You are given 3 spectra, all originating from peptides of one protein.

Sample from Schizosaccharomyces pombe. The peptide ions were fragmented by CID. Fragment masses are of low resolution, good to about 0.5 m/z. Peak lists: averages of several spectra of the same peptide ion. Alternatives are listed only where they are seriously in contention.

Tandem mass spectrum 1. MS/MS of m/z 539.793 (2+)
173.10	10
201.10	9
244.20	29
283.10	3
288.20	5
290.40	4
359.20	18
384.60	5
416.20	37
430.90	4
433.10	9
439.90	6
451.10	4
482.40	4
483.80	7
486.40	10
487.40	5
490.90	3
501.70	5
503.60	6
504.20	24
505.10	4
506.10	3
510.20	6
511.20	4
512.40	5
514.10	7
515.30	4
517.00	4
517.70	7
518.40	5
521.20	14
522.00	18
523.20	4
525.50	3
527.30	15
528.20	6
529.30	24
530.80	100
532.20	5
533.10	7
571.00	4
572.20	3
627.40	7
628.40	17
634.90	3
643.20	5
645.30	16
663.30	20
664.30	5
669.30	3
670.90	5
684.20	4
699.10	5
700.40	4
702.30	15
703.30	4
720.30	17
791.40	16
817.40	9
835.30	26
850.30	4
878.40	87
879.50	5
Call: SLSYVLGDPK (confidence 99%)
Assignments: {"y2": 244.20, "y3": 359.20, "y4": 416.20, "y5": 529.30, "y6": 628.40, "y7": 791.40, "y8": 878.40, "b2": 201.10, "b3": 288.20, "b4": 451.10, "b6": 663.30, "b7": 720.30, "b8": 835.30, "b4-H2O": 433.10, "b5-H2O": 532.20, "b6-H2O": 645.30, "b7-H2O": 702.30, "b8-H2O": 817.40, "a2": 173.10, "p-H2O 2+": 530.80, "b6 iso1": 664.30, "b7-H2O iso1": 703.30, "y8 iso1": 879.50}

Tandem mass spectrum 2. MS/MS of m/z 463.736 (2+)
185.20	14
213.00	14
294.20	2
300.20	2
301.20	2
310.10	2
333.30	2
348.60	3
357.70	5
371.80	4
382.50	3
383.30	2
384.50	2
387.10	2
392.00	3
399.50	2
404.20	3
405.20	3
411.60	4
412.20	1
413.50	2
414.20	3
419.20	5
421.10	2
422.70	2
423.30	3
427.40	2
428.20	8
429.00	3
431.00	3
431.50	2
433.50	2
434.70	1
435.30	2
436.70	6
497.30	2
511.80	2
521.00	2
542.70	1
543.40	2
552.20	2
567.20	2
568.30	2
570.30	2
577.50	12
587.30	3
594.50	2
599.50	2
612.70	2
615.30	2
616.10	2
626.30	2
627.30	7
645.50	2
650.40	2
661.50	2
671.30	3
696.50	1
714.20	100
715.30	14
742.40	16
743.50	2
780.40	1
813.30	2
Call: LVSGFEM[+15.9949]K (confidence 99%)
Assignments: {"y3": 423.30, "y4": 570.30, "y5": 627.30, "y6": 714.20, "y6 2+": 357.70, "b2": 213.00, "b3": 300.20, "a2": 185.20, "y6 iso1": 715.30}

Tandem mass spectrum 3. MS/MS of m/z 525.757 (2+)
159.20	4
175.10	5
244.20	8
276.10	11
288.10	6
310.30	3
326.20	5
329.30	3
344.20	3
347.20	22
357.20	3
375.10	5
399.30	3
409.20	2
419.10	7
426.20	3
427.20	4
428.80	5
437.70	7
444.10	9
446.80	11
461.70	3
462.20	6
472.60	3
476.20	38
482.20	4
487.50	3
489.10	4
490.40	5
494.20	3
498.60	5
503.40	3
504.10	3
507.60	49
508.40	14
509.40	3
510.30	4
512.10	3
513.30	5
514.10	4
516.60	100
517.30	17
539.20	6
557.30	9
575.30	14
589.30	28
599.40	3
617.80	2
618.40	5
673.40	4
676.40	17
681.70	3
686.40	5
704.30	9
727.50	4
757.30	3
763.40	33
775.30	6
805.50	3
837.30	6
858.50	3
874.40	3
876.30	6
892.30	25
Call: SAESSLEATR (confidence 99%)
Assignments: {"y1": 175.10, "y2": 276.10, "y3": 347.20, "y4": 476.20, "y5": 589.30, "y6": 676.40, "y7": 763.40, "y8": 892.30, "y8 2+": 446.80, "b2": 159.20, "b3": 288.10, "b4": 375.10, "b5": 462.20, "b6": 575.30, "b7": 704.30, "b8": 775.30, "b9": 876.30, "y8-H2O": 874.40, "b4-H2O": 357.20, "b5-H2O": 444.10, "b6-H2O": 557.30, "b8-H2O": 757.30, "p-H2O 2+": 516.60}

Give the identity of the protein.
Probable guanine deaminase (SPCC1672.03c, O14057).

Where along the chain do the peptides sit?
SAESSLEATR (180-189), SLSYVLGDPK (351-360), LVSGFEMK (443-450).

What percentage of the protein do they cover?
The peptides include 28 of the 527 residues of the protein (5%).